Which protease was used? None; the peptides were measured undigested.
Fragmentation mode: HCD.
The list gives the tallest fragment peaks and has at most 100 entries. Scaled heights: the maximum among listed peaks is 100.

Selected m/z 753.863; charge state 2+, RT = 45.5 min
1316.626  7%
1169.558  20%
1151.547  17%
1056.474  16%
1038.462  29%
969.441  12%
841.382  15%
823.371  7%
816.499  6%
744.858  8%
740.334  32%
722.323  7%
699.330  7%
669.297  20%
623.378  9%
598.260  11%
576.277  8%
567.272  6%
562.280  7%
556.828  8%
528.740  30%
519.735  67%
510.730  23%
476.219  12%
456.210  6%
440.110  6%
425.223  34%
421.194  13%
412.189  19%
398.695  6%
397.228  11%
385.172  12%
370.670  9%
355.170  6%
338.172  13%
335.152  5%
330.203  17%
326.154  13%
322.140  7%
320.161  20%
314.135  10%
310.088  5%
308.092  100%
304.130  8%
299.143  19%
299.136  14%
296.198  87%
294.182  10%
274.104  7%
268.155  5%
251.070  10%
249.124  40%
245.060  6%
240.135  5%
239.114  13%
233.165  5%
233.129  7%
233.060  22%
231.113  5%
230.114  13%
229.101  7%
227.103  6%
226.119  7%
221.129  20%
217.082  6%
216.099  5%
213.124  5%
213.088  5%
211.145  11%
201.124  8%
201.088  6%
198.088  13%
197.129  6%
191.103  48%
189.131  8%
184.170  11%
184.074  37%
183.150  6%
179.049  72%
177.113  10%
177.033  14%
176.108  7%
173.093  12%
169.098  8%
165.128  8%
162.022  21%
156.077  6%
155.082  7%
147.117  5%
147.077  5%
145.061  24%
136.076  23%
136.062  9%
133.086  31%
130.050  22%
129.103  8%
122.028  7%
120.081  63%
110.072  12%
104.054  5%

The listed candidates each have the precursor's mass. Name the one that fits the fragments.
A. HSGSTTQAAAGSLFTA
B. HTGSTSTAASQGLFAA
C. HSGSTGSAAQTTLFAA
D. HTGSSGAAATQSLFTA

D, which is HTGSSGAAATQSLFTA.

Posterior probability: 0.99
Fragment matches:
- y2, 191.103
- y3, 338.172
- b2, 239.114
- b7, 598.260
- b8, 669.297
- b8++, 335.152
- b9, 740.334
- b9++, 370.670
- b10, 841.382
- b10++, 421.194
- b11, 969.441
- b12, 1056.474
- b12++, 528.740
- b13, 1169.558
- b14, 1316.626
- y2-H2O, 173.093
- y3-H2O, 320.161
- b9-H2O, 722.323
- b10-H2O, 823.371
- b10-H2O++, 412.189
- b11-H2O++, 476.219
- b12-H2O, 1038.462
- b12-H2O++, 519.735
- b13-H2O, 1151.547
- b13-H2O++, 576.277
- parent-H2O++, 744.858
- int SGA-H2O, 198.088
- int SGA, 216.099
- imm(H), 110.072
- imm(F), 120.081